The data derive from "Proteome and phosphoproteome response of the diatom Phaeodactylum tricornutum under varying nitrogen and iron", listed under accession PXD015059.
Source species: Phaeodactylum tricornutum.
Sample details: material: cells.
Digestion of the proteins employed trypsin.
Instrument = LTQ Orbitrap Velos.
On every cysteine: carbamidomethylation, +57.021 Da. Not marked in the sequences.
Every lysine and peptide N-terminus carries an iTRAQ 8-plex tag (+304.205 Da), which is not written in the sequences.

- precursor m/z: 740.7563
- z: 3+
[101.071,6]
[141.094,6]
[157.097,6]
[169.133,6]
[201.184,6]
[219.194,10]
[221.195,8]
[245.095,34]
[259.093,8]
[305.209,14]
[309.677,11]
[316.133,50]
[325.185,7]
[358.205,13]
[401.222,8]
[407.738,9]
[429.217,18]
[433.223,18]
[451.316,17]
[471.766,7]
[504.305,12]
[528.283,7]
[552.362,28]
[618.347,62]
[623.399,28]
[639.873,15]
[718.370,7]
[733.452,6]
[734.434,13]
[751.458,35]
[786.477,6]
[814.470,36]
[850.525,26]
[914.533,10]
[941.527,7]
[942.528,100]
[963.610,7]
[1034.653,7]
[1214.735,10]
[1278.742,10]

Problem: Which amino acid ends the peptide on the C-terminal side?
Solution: K (lysine).

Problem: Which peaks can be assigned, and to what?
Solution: 101.071: imm Q | 245.095: internal PM[Oxidation] | 305.209: tag ion | 316.133: internal PM[Oxidation]A | 325.185: internal PVQ | 429.217: internal PM[Oxidation]AL | 451.316: y1 | 504.305: b2 | 528.283: internal PM[Oxidation]ALV | 552.362: y2 | 618.347: b3 | 623.399: y3 | 639.873: y9^2+ | 733.452: y4-H2O | 734.434: y4-NH3 | 751.458: y4 | 786.477: a5 | 814.470: b5 | 850.525: y5 | 914.533: a6 | 942.528: b6 | 963.610: y6 | 1034.653: y7 | 1214.735: y9-CH4SO | 1278.742: y9

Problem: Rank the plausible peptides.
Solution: QANPVQPM[Oxidation]ALVQATK (prob. 0.99)

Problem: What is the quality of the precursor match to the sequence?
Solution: Theoretical m/z = 740.7592, thus error = -3.9 ppm.

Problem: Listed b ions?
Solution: b2, b3, b5 and b6.

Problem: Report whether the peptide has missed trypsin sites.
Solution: No, none.